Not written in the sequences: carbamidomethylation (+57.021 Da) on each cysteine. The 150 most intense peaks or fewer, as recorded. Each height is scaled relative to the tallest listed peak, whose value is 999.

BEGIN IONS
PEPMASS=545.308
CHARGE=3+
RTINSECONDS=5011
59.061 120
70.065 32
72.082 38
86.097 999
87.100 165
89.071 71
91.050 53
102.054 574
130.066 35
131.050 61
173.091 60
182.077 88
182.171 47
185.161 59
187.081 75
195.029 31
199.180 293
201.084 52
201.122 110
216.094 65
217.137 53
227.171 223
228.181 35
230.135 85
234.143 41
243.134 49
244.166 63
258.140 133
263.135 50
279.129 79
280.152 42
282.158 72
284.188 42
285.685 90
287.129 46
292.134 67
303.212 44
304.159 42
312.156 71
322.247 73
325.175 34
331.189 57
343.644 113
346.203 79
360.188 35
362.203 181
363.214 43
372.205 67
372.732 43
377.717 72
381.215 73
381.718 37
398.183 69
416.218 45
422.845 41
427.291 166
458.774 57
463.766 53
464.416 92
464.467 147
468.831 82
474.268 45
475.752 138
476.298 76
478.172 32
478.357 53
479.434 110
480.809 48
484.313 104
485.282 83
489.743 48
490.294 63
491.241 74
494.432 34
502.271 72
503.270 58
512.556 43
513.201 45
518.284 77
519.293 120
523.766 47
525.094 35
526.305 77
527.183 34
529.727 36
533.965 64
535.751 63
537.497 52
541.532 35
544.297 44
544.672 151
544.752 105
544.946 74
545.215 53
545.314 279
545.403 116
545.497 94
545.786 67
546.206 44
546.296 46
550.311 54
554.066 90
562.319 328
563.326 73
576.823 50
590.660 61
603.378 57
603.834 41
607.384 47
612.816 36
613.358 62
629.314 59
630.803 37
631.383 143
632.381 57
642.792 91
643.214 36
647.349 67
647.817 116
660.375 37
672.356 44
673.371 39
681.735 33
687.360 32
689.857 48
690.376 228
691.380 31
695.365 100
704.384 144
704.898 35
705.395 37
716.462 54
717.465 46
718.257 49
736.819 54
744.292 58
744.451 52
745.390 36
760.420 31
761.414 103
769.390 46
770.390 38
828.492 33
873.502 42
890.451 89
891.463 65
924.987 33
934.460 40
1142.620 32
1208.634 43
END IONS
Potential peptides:
* LLLSGFLEAQSLQSK 0.99
Calculated mass: 1632.9087 Da; Share of listed intensity explained: 38%; Precursor neutral mass: 1632.902 Da
Assignments: imm. L/I (86.097), imm. L/I 13C (87.100), imm. E (102.054), y3-NH3^2+ (173.091), a2 (199.180), b2 (227.171), y2 (234.143), b3-H2O (322.247), y3 (362.203), y7-H2O^2+ (372.205), y7^2+ (381.215), y7^2+ 13C (381.718), b4 (427.291), b5 (484.313), y9^2+ (502.271), y5 (562.319), y5 13C (563.326), b6-H2O (613.358), b6 (631.383), b6 13C (632.381), y6-H2O (672.356), y6 (690.376), y6 13C (691.380), y13-H2O^2+ (695.365), y13^2+ (704.384), b7 (744.451), y7 (761.414), b8 (873.502), y8 (890.451), b11-NH3 (1142.620)

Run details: Sample organism: Morus alba. Protein cleavage by trypsin. Run on 6550 iFunnel Q-TOF LC/MS, fragmented with CID.